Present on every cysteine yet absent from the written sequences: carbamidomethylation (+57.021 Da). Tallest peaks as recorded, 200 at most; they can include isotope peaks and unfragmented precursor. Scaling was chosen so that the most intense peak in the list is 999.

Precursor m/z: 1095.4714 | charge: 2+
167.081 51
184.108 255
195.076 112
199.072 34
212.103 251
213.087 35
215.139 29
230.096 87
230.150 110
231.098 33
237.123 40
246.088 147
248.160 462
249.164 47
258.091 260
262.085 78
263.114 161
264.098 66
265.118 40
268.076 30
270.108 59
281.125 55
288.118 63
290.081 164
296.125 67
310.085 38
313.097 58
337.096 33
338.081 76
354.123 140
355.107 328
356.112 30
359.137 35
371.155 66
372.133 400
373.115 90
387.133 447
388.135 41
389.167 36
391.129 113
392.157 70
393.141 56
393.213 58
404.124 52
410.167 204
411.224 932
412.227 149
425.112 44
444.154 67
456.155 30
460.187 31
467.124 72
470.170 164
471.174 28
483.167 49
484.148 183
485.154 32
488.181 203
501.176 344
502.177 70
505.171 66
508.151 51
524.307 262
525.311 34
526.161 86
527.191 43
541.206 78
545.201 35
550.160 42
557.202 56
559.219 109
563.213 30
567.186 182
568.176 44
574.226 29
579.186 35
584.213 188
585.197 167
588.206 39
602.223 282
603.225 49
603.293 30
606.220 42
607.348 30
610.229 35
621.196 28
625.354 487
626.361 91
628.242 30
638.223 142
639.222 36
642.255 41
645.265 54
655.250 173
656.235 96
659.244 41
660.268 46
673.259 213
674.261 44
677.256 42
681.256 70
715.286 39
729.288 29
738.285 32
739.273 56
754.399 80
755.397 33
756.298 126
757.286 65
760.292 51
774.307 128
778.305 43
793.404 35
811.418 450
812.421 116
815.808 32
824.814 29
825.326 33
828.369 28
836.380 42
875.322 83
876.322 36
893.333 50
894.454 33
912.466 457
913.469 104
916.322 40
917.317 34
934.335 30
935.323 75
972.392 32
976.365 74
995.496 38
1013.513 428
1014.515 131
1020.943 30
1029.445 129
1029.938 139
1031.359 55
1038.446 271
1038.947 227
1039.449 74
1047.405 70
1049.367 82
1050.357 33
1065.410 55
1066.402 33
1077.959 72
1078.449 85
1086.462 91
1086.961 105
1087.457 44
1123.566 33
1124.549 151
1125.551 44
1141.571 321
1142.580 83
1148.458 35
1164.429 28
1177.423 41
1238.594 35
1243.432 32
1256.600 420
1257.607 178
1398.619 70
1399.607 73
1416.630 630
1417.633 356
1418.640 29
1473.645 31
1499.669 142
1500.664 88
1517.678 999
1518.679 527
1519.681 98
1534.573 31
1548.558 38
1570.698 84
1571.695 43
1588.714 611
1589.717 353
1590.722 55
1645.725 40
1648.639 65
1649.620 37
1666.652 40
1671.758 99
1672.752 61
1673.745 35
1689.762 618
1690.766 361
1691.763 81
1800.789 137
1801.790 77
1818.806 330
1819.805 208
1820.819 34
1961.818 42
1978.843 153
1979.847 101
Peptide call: NPCETATCDQTTGETIYTK
Confidence: secure, 99%
Close rivals: none close
Modified residues: only the fixed ones
Molecular formula: C88H140N24O37S2
Precursor mass error: +1.4 ppm
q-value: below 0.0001
Taxon: Entamoeba histolytica
Observed mass: 2188.928 Da
Identified fragments:
| m/z | ion |
|---|---|
| 184.108 | a2+ |
| 195.076 | b2-NH3+ |
| 212.103 | b2+ |
| 213.087 | int ET-H2O |
| 215.139 | int TI |
| 230.096 | int PC-CO |
| 230.150 | y2-H2O+ |
| 231.098 | int ET |
| 237.123 | int YT-CO |
| 248.160 | y2+ |
| 249.164 | y2+ 13C |
| 258.091 | int PC |
| 262.085 | int TC |
| 265.118 | int YT |
| 270.108 | int TGE-H2O |
| 288.118 | int TGE |
| 290.081 | int CE |
| 354.123 | b3-H2O+ |
| 355.107 | b3-NH3+ |
| 356.112 | b3-NH3+ 13C |
| 372.133 | b3+ |
| 373.115 | int CET-H2O |
| 387.133 | int PCE |
| 388.135 | int PCE 13C |
| 389.167 | int TTGE |
| 391.129 | int CET |
| 393.213 | y3-H2O+ |
| 404.124 | int CDQ |
| 411.224 | y3+ |
| 412.227 | y3+ 13C |
| 483.167 | b4-H2O+ |
| 484.148 | b4-NH3+ |
| 485.154 | b4-NH3+ 13C |
| 488.181 | int PCET |
| 501.176 | b4+ |
| 502.177 | b4+ 13C |
| 505.171 | int TCDQ |
| 524.307 | y4+ |
| 525.311 | y4+ 13C |
| 559.219 | int PCETA |
| 574.226 | a5+ |
| 584.213 | b5-H2O+ |
| 585.197 | b5-NH3+ |
| 602.223 | b5+ |
| 603.225 | b5+ 13C |
| 607.348 | y5-H2O+ |
| 625.354 | y5+ |
| 626.361 | y5+ 13C |
| 645.265 | a6+ |
| 655.250 | b6-H2O+ |
| 656.235 | b6-NH3+ |
| 660.268 | int PCETAT |
| 673.259 | b6+ |
| 674.261 | b6+ 13C |
| 754.399 | y6+ |
| 755.397 | y6+ 13C |
| 756.298 | b7-H2O+ |
| 757.286 | b7-NH3+ |
| 774.307 | b7+ |
| 793.404 | y7-H2O+ |
| 811.418 | y7+ |
| 812.421 | y7+ 13C |
| 836.380 | y15-H2O++ |
| 894.454 | y8-H2O+ |
| 912.466 | y8+ |
| 913.469 | y8+ 13C |
| 916.322 | b8-H2O+ |
| 917.317 | b8-H2O+ 13C |
| 934.335 | b8+ |
| 995.496 | y9-H2O+ |
| 1013.513 | y9+ |
| 1014.515 | y9+ 13C |
| 1029.445 | y18-H2O++ |
| 1029.938 | y18-H2O++ 13C |
| 1031.359 | b9-H2O+ |
| 1038.446 | y18++ |
| 1038.947 | y18++ 13C |
| 1039.449 | y18++ 13C2 |
| 1049.367 | b9+ |
| 1086.462 | prec-H2O++ |
| 1086.961 | prec-H2O++ 13C |
| 1087.457 | prec-H2O++ 13C2 |
| 1123.566 | y10-H2O+ |
| 1124.549 | y10-NH3+ |
| 1125.551 | y10-NH3+ 13C |
| 1141.571 | y10+ |
| 1142.580 | y10+ 13C |
| 1177.423 | b10+ |
| 1238.594 | y11-H2O+ |
| 1256.600 | y11+ |
| 1257.607 | y11+ 13C |
| 1398.619 | y12-H2O+ |
| 1399.607 | y12-NH3+ |
| 1416.630 | y12+ |
| 1417.633 | y12+ 13C |
| 1418.640 | y12+ 13C2 |
| 1499.669 | y13-H2O+ |
| 1500.664 | y13-H2O+ 13C |
| 1517.678 | y13+ |
| 1518.679 | y13+ 13C |
| 1519.681 | y13+ 13C2 |
| 1548.558 | b14-NH3+ |
| 1570.698 | y14-H2O+ |
| 1571.695 | y14-H2O+ 13C |
| 1588.714 | y14+ |
| 1589.717 | y14+ 13C |
| 1590.722 | y14+ 13C2 |
| 1671.758 | y15-H2O+ |
| 1672.752 | y15-H2O+ 13C |
| 1673.745 | y15-H2O+ 13C2 |
| 1689.762 | y15+ |
| 1690.766 | y15+ 13C |
| 1691.763 | y15+ 13C2 |
| 1800.789 | y16-H2O+ |
| 1801.790 | y16-H2O+ 13C |
| 1818.806 | y16+ |
| 1819.805 | y16+ 13C |
| 1820.819 | y16+ 13C2 |
| 1961.818 | y17-NH3+ |
| 1978.843 | y17+ |
| 1979.847 | y17+ 13C |

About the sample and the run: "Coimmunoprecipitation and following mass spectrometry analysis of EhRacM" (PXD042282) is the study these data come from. Organism: Entamoeba histolytica HM-1:IMSS. The sample: strain: HM-1:IMSS; material: trophozoites; genotype: empty vector (pEhEx-HA mock); treatment: DSP crosslinking; medium: BIS medium; extract: anti-HA co-immunoprecipitation eluate. Cleaved with trypsin. The measurements were made on Orbitrap Fusion Lumos.